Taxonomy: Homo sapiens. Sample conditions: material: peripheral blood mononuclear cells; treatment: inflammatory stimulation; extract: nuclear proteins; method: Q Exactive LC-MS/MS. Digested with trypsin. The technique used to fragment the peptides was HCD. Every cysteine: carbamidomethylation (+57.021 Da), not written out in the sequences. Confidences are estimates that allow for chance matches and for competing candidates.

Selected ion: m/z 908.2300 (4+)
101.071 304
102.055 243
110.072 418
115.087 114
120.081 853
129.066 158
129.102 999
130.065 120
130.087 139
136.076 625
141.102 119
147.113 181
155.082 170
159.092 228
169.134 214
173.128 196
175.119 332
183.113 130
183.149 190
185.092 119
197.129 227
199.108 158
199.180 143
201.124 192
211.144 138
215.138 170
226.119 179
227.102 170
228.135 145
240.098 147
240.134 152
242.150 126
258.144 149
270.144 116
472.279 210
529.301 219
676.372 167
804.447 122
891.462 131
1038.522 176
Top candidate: FATHGAALTVKNLSPVVSNELLEQAFSQFGPVEK selected as M+1 [0.50]; or FATHGAALTVKNLSPVVSN(+0.98)ELLEQAFSQFGPVEK [0.05]
Fragment ions for the leading candidate: 101.071 immonium Q | 102.055 immonium E | 110.072 immonium H | 120.081 immonium F | 129.102 y1-H2O | 130.087 y1-NH3 | 147.113 y1 | 258.144 y2-H2O | 472.279 y4 | 529.301 y5 | 676.372 y6 | 804.447 b16++ | 891.462 y8 | 1038.522 y9